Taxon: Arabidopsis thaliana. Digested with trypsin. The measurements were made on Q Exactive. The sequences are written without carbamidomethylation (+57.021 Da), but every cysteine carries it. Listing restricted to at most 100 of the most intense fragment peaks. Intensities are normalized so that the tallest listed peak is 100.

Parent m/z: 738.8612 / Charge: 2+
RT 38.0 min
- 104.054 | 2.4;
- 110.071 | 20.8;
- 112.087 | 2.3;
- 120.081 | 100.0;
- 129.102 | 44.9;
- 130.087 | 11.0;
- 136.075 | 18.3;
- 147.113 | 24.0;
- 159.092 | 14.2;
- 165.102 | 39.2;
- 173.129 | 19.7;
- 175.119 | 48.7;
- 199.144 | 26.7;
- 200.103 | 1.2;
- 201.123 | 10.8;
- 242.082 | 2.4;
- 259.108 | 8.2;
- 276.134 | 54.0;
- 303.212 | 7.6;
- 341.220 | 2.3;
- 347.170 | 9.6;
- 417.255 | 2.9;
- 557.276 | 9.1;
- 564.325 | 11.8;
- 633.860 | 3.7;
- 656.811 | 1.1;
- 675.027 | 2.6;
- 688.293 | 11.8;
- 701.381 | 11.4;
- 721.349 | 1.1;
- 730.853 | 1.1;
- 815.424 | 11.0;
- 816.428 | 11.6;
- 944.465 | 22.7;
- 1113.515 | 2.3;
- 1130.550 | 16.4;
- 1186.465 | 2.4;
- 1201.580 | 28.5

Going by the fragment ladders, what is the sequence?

The precursor at m/z 738.8612 with charge 2+ has a neutral mass of 1475.708 Da.

y series, reading in from the C-terminus, initial value water plus a proton (19.018):
y1 175.119: +156.101 = R
y2 303.212: +128.093 = K
y3 417.255: +114.043 = N
y4 564.325: +147.070 = F
y5 701.381: +137.056 = H
y6 815.424: +114.043 = N
y7 944.465: +129.041 = E
y8 1130.550: +186.085 = W
y9 1201.580: +71.030 = A
From the final y ion to the full peptide (MH+): 275.14 = possibly F + Q, or K + M(+15.99) (order not shown)

b series, read from the N-terminus, starting from a proton (1.007):
b2 276.134: +275.127 = possibly F + Q, or K + M(+15.99) (order not shown)
b3 347.170: +71.036 = A

Combined: [gap 275.127]AWENHFNKR. These steps give only the mass of each gap.

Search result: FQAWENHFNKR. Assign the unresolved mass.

275.127 Da is FQ, whose residues add up to 275.127.
The peptide's calculated mass is 1475.706 Da.

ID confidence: 99%
Explained peaks: 110.071 (imm(H)), 112.087 (imm(R-NH3)), 120.081 (imm(F)), 159.092 (imm(W)), 175.119 (y1), 200.103 (internal QA), 259.108 (b2-NH3), 276.134 (b2), 303.212 (y2), 347.170 (b3), 417.255 (y3), 564.325 (y4), 656.811 (y10-NH3^2+), 701.381 (y5), 815.424 (y6), 944.465 (y7), 1113.515 (y8-NH3), 1130.550 (y8), 1201.580 (y9)